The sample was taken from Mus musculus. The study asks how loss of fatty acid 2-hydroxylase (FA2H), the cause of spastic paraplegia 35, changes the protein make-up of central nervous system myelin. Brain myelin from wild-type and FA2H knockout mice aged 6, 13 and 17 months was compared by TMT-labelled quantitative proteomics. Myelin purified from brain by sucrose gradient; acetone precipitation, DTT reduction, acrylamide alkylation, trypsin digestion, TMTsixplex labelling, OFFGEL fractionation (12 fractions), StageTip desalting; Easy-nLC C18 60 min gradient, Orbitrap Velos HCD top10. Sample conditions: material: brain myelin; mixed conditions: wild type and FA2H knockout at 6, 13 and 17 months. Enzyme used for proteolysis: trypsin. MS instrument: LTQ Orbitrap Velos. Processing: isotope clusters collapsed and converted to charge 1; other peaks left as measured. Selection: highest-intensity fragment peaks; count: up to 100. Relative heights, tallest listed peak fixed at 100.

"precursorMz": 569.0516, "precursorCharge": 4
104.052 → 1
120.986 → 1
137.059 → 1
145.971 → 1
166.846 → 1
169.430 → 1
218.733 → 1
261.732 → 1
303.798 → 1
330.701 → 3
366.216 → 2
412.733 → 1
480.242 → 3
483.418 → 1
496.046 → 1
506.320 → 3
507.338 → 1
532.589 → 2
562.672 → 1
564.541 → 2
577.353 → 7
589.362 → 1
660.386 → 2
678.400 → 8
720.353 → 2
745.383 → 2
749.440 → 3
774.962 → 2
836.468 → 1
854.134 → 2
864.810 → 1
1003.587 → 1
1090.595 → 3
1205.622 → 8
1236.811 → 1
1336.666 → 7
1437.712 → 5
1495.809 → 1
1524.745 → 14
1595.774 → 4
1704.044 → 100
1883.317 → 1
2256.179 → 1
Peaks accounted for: y9 at 1090.595; y10 +D at 1205.622; y11 +M at 1336.666; y12 +T at 1437.712; y13 +S at 1524.745; y14 +A at 1595.774; b2 +[+229.1629]-YL at 506.320; b3 +A at 577.353; b4 +T at 678.400; b5 +A at 749.440; b6 +S at 836.468; b4-H2O at 660.386; precursor-H2O++++ at 564.541; immonium M at 104.052
Ranked matches:
1. [+229.1629]-YLATASTMDHARHGFLPR (fairly confident)
PTMs: a TMT 6/10/11-plex tag on the N-terminus; Elemental formula: C98[13C]4H158N29[15N]O27S; Monoisotopic mass: 2272.1738 Da; Explained intensity: 33%; Backbone bonds with an ion: 8 of 17; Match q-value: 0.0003; Organism: Mus musculus